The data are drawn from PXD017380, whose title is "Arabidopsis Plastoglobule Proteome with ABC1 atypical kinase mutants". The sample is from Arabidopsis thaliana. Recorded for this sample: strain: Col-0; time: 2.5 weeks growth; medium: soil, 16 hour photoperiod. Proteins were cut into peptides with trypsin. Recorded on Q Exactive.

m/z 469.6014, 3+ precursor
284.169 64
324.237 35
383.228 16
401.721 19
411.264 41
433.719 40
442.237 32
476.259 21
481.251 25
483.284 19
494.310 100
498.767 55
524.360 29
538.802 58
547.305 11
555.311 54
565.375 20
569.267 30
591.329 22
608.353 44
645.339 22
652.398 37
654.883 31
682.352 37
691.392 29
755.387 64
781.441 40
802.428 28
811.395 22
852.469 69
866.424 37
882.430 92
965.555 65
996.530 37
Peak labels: 284.169 [y2+ +HK]; 494.310 [y4+ +PI]; 608.353 [y5+ +N]; 755.387 [y6+ +M(+15.99)]; 996.530 [y8+ +LQ]; 498.767 [y8++]; 555.311 [y9++ +L]; 411.264 [b4+]; 652.398 [b6+ +LQ]; 591.329 [y5-NH3+]; 691.392 [y6-CH4SO+]; 866.424 [y7-NH3+]; 433.719 [y7-NH3++]; 565.375 [internal-PLLLQ]
Candidate peptides: {"SPLLLQM(+15.99)NPIHK": 0.99}
Modified residues: oxidation on M7
Elemental formula: C63H107N17O17S
Theoretical neutral mass: 1405.7752 Da
Precursor mass error: +5.1 ppm
Explained intensity: 48%
Measured neutral mass: 1405.782 Da